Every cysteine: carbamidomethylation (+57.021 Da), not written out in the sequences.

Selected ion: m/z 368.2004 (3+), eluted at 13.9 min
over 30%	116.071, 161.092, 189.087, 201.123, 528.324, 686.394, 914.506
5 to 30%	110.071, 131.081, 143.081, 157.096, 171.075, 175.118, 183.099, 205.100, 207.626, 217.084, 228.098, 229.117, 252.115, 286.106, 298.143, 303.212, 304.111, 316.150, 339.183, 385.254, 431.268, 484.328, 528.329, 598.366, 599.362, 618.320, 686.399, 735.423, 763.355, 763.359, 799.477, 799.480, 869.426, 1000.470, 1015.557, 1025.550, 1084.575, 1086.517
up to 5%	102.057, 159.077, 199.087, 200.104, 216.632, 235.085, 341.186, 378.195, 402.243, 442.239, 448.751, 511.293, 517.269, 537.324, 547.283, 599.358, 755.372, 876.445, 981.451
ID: STDISAPQKR
Confidence: 0.99
Monoisotopic mass: 1101.5778 Da | Mass error: +1.4 ppm | Bond coverage: 9 of 9 | Protein's organism: Bacillus thuringiensis | Observed mass: 1101.579 Da
Annotated peaks: 131.081: internal-SA-CO | 159.077: internal-SA | 161.092: a2 | 171.075: b2-H2O | 175.118: y1 | 189.087: b2 | 201.123: internal-IS | 207.626: y3-NH3(2+) | 217.084: internal-TD | 229.117: internal-DI | 286.106: b3-H2O | 303.212: y2 | 304.111: b3 | 316.150: internal-DIS | 431.268: y3 | 448.751: y8-H2O(2+) | 511.293: y4-NH3 | 528.324: y4 | 599.362: y5 | 686.394: y6 | 799.480: y7 | 914.506: y8 | 1015.557: y9

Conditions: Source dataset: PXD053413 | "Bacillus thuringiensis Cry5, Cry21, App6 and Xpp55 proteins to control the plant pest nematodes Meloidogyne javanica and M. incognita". The sample originates from Bacillus thuringiensis. The protein sample was treated with trypsin for digestion. MS/MS acquired on TripleTOF 6600.